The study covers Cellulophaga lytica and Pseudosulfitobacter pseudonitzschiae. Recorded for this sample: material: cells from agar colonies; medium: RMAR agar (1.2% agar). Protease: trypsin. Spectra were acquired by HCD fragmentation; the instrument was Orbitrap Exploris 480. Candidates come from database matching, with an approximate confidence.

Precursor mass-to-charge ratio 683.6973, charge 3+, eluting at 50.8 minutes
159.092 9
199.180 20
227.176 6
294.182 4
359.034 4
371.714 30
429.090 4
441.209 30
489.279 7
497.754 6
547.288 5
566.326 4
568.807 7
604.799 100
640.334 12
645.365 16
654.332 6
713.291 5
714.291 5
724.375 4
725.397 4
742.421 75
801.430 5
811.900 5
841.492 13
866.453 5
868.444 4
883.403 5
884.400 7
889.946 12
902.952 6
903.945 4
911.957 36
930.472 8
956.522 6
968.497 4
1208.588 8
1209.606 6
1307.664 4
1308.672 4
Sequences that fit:
  LISLMGLDIVDVPGVTVNR + a calcium ion in place of two protons (+37.947 Da) (site open), 0.90
Protein match: Acetyl-CoA acetyltransferase (Celly_2544, F0RIL7)
Organism: Cellulophaga lytica
Precursor neutral mass: 2048.070 Da
What each peak is: y4 (489.279), y6 (645.365), y7 (742.421), y7 2+ (371.714), y8 (841.492), y9 (956.522), y15 2+ (811.900), y16 2+ (868.444), y17 2+ (911.957), y18 2+ (968.497), b2 (227.176), b11 (1208.588), b12 (1307.664), y7-NH3 (725.397), y17-H2O 2+ (902.952), a2 (199.180), b12 isotope (1308.672)